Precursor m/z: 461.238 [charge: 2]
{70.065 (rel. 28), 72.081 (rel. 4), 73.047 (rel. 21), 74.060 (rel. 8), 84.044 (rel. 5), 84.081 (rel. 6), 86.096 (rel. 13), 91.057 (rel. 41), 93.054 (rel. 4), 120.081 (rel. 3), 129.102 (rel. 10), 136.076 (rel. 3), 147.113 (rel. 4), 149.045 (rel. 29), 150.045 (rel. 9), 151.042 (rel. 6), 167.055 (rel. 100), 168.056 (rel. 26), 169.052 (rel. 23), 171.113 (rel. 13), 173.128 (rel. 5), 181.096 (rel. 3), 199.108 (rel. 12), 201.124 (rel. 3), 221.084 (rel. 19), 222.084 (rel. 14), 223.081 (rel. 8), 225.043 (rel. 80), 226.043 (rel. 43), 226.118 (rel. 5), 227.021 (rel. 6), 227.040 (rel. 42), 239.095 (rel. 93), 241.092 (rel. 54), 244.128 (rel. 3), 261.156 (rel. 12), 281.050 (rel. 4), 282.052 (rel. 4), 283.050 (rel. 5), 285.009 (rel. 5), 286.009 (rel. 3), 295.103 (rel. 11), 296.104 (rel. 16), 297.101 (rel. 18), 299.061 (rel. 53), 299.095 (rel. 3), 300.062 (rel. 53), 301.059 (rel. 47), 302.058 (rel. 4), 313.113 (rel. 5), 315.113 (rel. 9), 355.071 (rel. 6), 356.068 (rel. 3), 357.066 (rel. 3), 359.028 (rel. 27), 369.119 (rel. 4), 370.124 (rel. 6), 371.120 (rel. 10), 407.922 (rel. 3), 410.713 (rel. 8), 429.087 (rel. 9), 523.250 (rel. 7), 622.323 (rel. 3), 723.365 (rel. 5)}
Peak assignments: 147.11: y1, 261.16: y2, 523.25: y4, 622.32: y5, 723.37: y6, 410.71: y7++, 199.11: b2, 129.10: y1-H2O, 244.13: y2-NH3, 181.10: b2-H2O, 74.06: a1, 171.11: a2, 70.07: P immonium, 72.08: V immonium, 84.08: K-NH3 immonium, 120.08: F immonium
Likeliest peptide: TPTVFDNK, probability 0.90
Mods: none
Chemical formula: C41H64N10O14
Explained intensity: 12%
Backbone bonds with an ion: 6 of 7
Residues whose order the peaks leave open: F5-D6

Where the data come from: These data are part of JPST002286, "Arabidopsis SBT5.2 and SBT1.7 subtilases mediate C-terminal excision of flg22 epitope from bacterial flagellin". Recorded for this sample: organism: Arabidopsis thaliana; strain: Columbia; material: native 2D gel piece of submerged culture medium; genotype: wild type; medium: B5 liquid medium with 1% sucrose; extract: in-gel Lys-C/trypsin digest. The digest was prepared with trypsin. The instrument in this experiment was Q Exactive; ions were fragmented by HCD.